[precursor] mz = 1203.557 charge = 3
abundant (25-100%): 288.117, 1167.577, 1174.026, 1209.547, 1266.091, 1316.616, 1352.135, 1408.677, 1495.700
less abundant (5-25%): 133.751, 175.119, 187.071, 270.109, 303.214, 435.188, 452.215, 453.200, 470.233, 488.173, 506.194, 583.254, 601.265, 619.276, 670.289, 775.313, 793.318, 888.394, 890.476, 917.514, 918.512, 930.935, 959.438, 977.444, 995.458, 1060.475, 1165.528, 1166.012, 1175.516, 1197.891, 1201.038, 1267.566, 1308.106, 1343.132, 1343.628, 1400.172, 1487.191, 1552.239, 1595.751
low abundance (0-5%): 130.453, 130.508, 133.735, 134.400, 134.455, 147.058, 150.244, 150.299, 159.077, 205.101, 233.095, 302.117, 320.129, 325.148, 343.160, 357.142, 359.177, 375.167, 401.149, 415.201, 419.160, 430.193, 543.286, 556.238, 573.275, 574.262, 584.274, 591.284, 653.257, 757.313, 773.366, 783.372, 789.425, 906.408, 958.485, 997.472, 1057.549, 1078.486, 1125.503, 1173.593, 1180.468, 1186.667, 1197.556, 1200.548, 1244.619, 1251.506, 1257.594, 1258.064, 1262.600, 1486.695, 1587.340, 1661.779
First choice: GETMSLC[Propionamide]LATLAPMEERQYMDNYTGSVNEKR, probability 90%
Chemical formula: C150H242N42O53S4; Explained intensity: 79%; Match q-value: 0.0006; Taxon: Akkermansia muciniphila; Neutral mass: 3607.649 Da
Fragment ions:
* 175.12 = y_1 +R
* 303.21 = y_2 +K
* 789.43 = y_7
* 890.48 = y_8 +T
* 1167.58 = y_10 +NY
* 930.94 = y_15 2+
* 995.46 = y_16 2+ +E
* 1125.50 = y_18 2+ +ME
* 1174.03 = y_19 2+ +P
* 1209.55 = y_20 2+ +A
* 1266.09 = y_21 2+ +L
* 1316.62 = y_22 2+ +T
* 1352.14 = y_23 2+ +A
* 1408.68 = y_24 2+ +L
* 1495.70 = y_25 2+ +C[Propionamide]
* 1552.24 = y_26 2+ +L
* 1595.75 = y_27 2+ +S
* 187.07 = b_2 +GE
* 288.12 = b_3 +T
* 419.16 = b_4 +M
* 506.19 = b_5 +S
* 619.28 = b_6 +L
* 793.32 = b_7 +C[Propionamide]
* 906.41 = b_8 +L
* 977.44 = b_9 +A
* 1078.49 = b_10 +T
* 1262.60 = b_12 +LA
* 1165.53 = y_19-NH3 2+
* 1200.55 = y_20-H2O 2+
* 1201.04 = y_20-NH3 2+
* 1308.11 = y_22-NH3 2+
* 1343.13 = y_23-H2O 2+
* 1343.63 = y_23-NH3 2+
* 1400.17 = y_24-NH3 2+
* 1486.70 = y_25-H2O 2+
* 1487.19 = y_25-NH3 2+
* 270.11 = b_3-H2O
* 401.15 = b_4-H2O
* 601.27 = b_6-H2O
* 775.31 = b_7-H2O
* 888.39 = b_8-H2O
* 959.44 = b_9-H2O
* 1060.48 = b_10-H2O
* 1244.62 = b_12-H2O
* 159.08 = a_2
* 591.28 = a_6
* 1197.56 = p-H2O 3+
* 1197.89 = p-NH3 3+
* 205.10 = int. TM-CO
* 233.10 = int. TM
* 302.12 = int. TMS-H2O
* 320.13 = int. TMS
* 343.16 = int. VNE
* 359.18 = int. C[Propionamide]LA
* 430.19 = int. SVNE

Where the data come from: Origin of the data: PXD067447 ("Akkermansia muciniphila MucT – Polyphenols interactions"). In terms of species, the sample is from Akkermansia muciniphila ATCC BAA-835. Conditions of this sample: strain: MucT (ATCC BAA-835); material: cells; medium: basal medium; treatment: vehicle control; time: 12 h. The protein sample was treated with trypsin for digestion. Mass spectrometer Orbitrap Exploris 480, fragmentation HCD.